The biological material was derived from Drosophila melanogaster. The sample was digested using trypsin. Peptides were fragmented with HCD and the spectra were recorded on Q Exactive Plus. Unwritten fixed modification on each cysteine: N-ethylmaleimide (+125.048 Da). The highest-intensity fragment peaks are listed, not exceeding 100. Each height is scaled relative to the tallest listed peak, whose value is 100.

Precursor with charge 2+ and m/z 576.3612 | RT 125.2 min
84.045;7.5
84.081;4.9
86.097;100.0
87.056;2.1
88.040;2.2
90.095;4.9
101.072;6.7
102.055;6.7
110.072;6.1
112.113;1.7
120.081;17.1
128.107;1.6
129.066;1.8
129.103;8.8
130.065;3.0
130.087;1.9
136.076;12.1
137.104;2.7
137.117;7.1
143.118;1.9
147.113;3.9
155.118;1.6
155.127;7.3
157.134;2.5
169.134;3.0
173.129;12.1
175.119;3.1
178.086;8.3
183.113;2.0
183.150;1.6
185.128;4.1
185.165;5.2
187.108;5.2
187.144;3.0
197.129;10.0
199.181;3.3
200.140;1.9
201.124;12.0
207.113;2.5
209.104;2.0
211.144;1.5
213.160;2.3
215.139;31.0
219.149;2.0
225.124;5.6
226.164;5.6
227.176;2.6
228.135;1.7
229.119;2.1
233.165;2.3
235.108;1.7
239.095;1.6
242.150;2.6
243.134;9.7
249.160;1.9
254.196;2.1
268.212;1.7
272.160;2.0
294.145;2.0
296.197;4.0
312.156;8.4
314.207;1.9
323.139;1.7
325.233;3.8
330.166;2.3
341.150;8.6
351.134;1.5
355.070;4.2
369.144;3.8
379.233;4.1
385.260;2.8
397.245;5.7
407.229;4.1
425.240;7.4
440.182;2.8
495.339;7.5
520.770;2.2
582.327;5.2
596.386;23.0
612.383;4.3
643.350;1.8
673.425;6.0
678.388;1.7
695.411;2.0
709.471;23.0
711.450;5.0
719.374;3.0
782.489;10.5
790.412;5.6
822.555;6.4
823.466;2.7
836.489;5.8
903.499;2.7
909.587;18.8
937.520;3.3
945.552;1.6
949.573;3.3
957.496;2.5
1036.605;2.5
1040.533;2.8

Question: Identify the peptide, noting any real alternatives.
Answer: ELSLLTGLVAK[Label:13C(6)15N(2)] [0.99]

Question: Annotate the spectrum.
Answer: 84.045 (imm(E-H2O)); 86.097 (imm(L/I)); 102.055 (a1); 137.117 (y1-H2O); 155.127 (y1); 173.129 (internal LS-CO); 183.113 (internal LS-H2O); 185.165 (internal LV-CO); 199.181 (internal LL-CO); 201.124 (internal LS); 213.160 (internal LV); 215.139 (a2); 225.124 (b2-H2O); 226.164 (y2); 227.176 (internal LL); 243.134 (b2); 272.160 (internal LTG); 296.197 (internal LSL-H2O); 312.156 (b3-H2O); 314.207 (internal LSL); 325.233 (y3); 330.166 (b3); 425.240 (b4-H2O); 495.339 (y5); 596.386 (y6); 709.471 (y7); 822.555 (y8); 909.587 (y9)

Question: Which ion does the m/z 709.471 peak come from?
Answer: m/z: 709.471 | Ion: y7 | Description: the last 7 residues (LTGLVAK), charge 1+